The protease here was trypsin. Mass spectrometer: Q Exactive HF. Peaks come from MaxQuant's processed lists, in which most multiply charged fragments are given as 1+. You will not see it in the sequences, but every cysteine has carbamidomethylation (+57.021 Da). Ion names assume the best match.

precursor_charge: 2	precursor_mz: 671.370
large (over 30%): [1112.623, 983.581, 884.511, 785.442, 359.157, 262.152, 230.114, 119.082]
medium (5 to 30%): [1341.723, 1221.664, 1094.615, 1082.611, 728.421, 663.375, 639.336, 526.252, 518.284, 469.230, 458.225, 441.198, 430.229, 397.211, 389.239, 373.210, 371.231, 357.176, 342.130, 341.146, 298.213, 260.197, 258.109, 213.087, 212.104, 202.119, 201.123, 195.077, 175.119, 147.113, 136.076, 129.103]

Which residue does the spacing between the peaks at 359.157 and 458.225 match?
Observed difference: 99.068. Matching residue: valine (V). Residue mass: 99.068.

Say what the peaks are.
y1 +K = 147.113; y2 +L = 260.197; y3 +E = 389.239; y4 +E = 518.284; y6 +PL = 728.421; y7 +G = 785.442; y8 +V = 884.511; y9 +V = 983.581; y10 +E = 1112.623; b2 +TQ = 230.114; b3 +E = 359.157; b4 +V = 458.225; y1-H2O = 129.103; y3-H2O = 371.231; y10-H2O = 1094.615; b2-H2O = 212.104; b2-NH3 = 213.087; b3-H2O = 341.146; b3-NH3 = 342.130; b4-NH3 = 441.198; a2 = 202.119; a4 = 430.229; prec = 1341.723; internal-QE = 258.109; internal-QEV = 357.176; internal-GPLE = 397.211; internal-PLEE = 469.230

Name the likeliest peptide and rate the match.
TQEVVGPLEELK, probability 90%